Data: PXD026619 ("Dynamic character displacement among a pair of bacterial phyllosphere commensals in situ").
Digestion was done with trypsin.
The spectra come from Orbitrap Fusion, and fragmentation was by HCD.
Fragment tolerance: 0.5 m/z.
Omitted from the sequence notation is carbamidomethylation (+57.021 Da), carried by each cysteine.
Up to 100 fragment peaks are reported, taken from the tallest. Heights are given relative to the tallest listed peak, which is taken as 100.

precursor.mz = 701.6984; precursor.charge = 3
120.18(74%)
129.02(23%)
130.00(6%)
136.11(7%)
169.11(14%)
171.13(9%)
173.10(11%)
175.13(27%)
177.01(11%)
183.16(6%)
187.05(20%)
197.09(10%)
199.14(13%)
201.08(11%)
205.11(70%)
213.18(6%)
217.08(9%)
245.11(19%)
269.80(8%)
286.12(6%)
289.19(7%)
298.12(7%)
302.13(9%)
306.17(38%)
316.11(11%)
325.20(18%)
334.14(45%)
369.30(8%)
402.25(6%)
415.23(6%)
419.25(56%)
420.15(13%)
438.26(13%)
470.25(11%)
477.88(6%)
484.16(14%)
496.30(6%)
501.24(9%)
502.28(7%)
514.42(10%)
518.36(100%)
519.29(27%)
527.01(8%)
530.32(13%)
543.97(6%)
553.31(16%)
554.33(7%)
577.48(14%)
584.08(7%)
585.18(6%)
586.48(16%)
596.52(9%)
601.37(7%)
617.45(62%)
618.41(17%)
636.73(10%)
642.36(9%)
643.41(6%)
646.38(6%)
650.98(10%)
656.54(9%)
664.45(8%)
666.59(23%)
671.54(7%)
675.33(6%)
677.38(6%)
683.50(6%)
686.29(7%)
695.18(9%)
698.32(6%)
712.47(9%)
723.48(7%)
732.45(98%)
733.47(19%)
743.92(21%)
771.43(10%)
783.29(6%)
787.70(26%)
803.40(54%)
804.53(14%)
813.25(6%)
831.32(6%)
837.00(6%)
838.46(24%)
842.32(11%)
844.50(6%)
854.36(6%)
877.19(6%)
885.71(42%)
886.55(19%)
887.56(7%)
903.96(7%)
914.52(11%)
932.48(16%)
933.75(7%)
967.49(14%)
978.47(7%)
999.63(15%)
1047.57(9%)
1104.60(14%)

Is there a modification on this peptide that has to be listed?
No, none to report.

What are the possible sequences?
FGEPVKLDLGDEADVVLMR (prob. 0.99)

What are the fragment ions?
175.13 y1+, 306.17 y2+, 419.25 y3+, 518.36 y4+, 617.45 y5+, 732.45 y6+, 803.40 y7+, 932.48 y8+, 1047.57 y9+, 1104.60 y10+, 723.48 y13++, 787.70 y14++, 837.00 y15++, 885.71 y16++, 978.47 y18++, 205.11 b2+, 334.14 b3+, 530.32 b5+, 771.43 b7+, 999.63 b9+, 586.48 b11++, 650.98 b12++, 686.29 b13++, 743.92 b14++, 289.19 y2-NH3+, 914.52 y8-H2O+, 187.05 b2-H2O+, 316.11 b3-H2O+, 577.48 b11-H2O++, 677.38 b13-H2O++, 177.01 a2+, 120.18 immonium F, 420.15 y3+ isotope, 519.29 y4+ isotope, 618.41 y5+ isotope, 733.47 y6+ isotope, 804.53 y7+ isotope

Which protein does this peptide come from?
Glutathione synthetase (gshB, A0A7Y7QTA2, Sphingomonas sanguinis), residues 72 to 90.

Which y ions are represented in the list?
y1, y2, y3, y4, y5, y6, y7, y8, y9, y10, y13, y14, y15, y16 and y18.

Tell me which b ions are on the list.
b2, b3, b5, b7, b9, b11, b12, b13 and b14.